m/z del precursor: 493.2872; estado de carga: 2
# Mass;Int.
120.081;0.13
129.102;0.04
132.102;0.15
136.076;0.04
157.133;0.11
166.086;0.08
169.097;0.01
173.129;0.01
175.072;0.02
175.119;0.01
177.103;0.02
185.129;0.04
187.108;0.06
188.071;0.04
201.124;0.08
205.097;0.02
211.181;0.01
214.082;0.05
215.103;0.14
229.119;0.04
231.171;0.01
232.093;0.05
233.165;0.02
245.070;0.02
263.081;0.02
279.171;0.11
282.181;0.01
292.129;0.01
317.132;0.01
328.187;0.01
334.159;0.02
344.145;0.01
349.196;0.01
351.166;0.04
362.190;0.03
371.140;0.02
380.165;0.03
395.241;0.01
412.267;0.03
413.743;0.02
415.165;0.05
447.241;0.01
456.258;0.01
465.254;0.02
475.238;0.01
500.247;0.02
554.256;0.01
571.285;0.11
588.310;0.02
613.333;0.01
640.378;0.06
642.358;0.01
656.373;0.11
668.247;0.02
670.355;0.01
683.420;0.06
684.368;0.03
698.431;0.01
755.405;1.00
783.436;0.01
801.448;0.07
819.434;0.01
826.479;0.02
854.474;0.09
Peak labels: 132.102 -> y1 +L; 231.171 -> y2 +V; 801.448 -> y7; 185.129 -> b2 +AL; 412.267 -> b4 +AR; 640.378 -> b6 +LD; 755.405 -> b7 +D; 854.474 -> b8 +V; 328.187 -> y3-H2O; 783.436 -> y7-H2O; 395.241 -> b4-NH3; 157.133 -> a2; 826.479 -> a8; 187.108 -> int. DV-CO; 201.124 -> int. LD-CO; 215.103 -> int. DV; 229.119 -> int. LD; 344.145 -> int. LDD; 456.258 -> int. ARLD; 500.247 -> int. RLDD
Proposed peptides:
  ALARLDDVL 99%
PTMs: none; Molecular formula: C43H76N12O14; Error: -0.6 ppm; Intensity explained: 58%; Cleavages seen: 5 of 8; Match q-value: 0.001; From protein: Probable NADH dehydrogenase [ubiquinone] iron-sulfur protein 7, mitochondrial (nduf-7, Q94360); Taxon: Caenorhabditis elegans; Residues the ladder does not order: A1-L2, A3-R4, L5-D6

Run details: The sample comes from Caenorhabditis elegans. Sample conditions: strain: syp-4::ha(ie29); gfp::cosa-1(meIs8); genotype: HA-tagged SYP-4, GFP-tagged COSA-1; material: meiotic nuclei from germline; time: young adult (48 hours after L1); medium: peptone-enriched nematode growth medium with E. coli OP50; treatment: bait: anti-HA antibody (SYP-4::HA); extract: anti-HA immunoprecipitation, in-gel digestion. The peptides come from proteins digested with chymotrypsin.